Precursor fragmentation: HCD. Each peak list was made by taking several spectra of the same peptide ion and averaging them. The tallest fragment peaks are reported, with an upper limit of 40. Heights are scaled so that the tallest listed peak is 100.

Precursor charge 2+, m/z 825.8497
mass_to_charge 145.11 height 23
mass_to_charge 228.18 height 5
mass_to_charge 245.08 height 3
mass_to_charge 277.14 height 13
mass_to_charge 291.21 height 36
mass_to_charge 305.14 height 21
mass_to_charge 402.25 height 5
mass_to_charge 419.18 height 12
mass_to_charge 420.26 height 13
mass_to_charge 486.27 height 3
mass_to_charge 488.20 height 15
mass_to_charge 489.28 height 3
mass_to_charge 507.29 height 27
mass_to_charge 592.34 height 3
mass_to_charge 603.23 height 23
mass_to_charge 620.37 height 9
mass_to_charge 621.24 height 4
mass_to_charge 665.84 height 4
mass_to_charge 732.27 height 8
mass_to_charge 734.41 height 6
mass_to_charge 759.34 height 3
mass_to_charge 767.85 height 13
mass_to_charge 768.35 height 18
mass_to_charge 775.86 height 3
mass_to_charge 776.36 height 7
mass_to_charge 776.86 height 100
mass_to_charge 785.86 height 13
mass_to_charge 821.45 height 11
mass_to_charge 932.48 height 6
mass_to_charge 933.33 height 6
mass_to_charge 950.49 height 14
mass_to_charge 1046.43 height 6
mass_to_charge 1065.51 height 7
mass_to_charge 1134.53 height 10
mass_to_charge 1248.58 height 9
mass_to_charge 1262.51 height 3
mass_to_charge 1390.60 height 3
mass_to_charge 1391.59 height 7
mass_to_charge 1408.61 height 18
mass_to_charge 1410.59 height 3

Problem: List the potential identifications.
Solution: [iTRAQ4plex]-C[Carbamidomethyl]NS[Phospho]DESNLSEK[iTRAQ4plex]
Confidence in the match: firm

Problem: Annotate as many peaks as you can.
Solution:
ion	m/z
y1	291.21
y2	420.26
y3	507.29
y4	620.37
y5	734.41
y6	821.45
y7	950.49
y8	1065.51
b1	305.14
b2	419.18
y2-H2O	402.25
y3-H2O	489.28
y7-H2O	932.48
y9-H3PO4	1134.53
y10-H3PO4	1248.58
b3-H3PO4	488.20
b4-H3PO4	603.23
b5-H3PO4	732.27
b8-H3PO4	1046.43
b10-H3PO4	1262.51
a1	277.14
precursor-H3PO4++	776.86
internal-DE	245.08
intact tag	145.11

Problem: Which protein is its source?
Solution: B-cell lymphoma/leukemia 10 (Bcl10, Q9Z0H7), residues 136 to 146.

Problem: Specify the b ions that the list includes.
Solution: b1 and b2.